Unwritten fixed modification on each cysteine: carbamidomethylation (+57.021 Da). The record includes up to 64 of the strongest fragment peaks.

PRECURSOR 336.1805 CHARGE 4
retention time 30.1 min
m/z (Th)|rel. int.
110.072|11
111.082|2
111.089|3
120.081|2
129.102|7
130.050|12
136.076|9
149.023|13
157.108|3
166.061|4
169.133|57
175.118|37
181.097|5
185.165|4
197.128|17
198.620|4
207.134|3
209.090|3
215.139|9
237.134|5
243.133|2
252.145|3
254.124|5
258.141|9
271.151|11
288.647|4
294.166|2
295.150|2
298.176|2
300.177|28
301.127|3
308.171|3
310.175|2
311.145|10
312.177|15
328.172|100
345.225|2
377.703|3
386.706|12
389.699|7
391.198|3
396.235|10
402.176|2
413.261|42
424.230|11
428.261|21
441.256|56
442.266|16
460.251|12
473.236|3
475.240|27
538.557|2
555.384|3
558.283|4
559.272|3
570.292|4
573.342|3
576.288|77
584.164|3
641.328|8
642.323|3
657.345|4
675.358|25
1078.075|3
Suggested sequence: RNGLEPVTYHR (very high, 99%)
Modified residues: none; Elemental formula: C58H92N20O17; Calculated monoisotopic mass: 1340.6949 Da; Precursor mass error: -1.5 ppm; Share of listed intensity explained: 77%; Bond coverage: 9 of 10; Taxon: Homo sapiens; Precursor neutral mass: 1340.693 Da
Interpreted peaks:
- b3, 328.17
- y4, 576.29
- PV-CO internal, 169.13
- b4, 441.26
- a4, 413.26
- y1, 175.12
- a3, 300.18
- y3, 475.24
- y5, 675.36
- PV internal, 197.13
- y2, 312.18
- y6++, 386.71
- b4-NH3, 424.23
- imm H, 110.07
- b2, 271.15
- b3-NH3, 311.15
- y6+++, 258.14
- imm Y, 136.08
- LE-CO internal, 215.14
- b2-NH3, 254.12
- y5-H2O, 657.35
- y4++, 288.65
- b5, 570.29
- y1-H2O, 157.11
- YH internal, 301.13
- y6-H2O++, 377.70
- y2-H2O, 294.17
- TYH internal, 402.18
- LE internal, 243.13
- y2-NH3, 295.15
- PVT internal, 298.18

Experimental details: The sample was taken from Homo sapiens. Digestion: trypsin. Tandem mass spectra were obtained by HCD.